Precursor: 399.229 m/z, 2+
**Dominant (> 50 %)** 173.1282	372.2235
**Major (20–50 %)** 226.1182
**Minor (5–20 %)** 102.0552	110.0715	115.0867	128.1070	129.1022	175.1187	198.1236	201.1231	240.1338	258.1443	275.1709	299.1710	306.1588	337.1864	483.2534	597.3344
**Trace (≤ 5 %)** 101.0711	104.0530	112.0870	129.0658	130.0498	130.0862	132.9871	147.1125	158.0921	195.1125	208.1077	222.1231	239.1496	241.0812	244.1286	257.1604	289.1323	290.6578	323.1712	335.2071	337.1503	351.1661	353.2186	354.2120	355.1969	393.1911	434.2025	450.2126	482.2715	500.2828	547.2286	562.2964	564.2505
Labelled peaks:
101.0711  Imm-Q
129.1022  y1-H2O+
130.0862  y1-NH3+
147.1125  y1+
173.1282  a2+
198.1236  PQ-CO internal
201.1231  b2+
226.1182  PQ internal
257.1604  y2-H2O+
258.1443  y2-NH3+
275.1709  y2+
290.6578  y5-NH3++
299.1710  y5++
323.1712  PQP internal
354.2120  y3-H2O+
355.1969  y3-NH3+
372.2235  y3+
482.2715  y4-H2O+
483.2534  y4-NH3+
500.2828  y4+
597.3344  y5+
Best candidate: SLPQPQK
Confidence: high, 99%
Modified residues: none
Molecular formula: C35H60N10O11
Share of listed intensity explained: 74%
Backbone bonds with an ion: 5 of 6
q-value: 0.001
Protein match: Hemopexin (Hpx, P20059)
Location: 445-451
Measured neutral mass: 796.443 Da

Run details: The analysed material came from Rattus norvegicus. Sample details: method: nanoLC-MS/MS, data-dependent acquisition, label-free. Digestion enzyme: trypsin.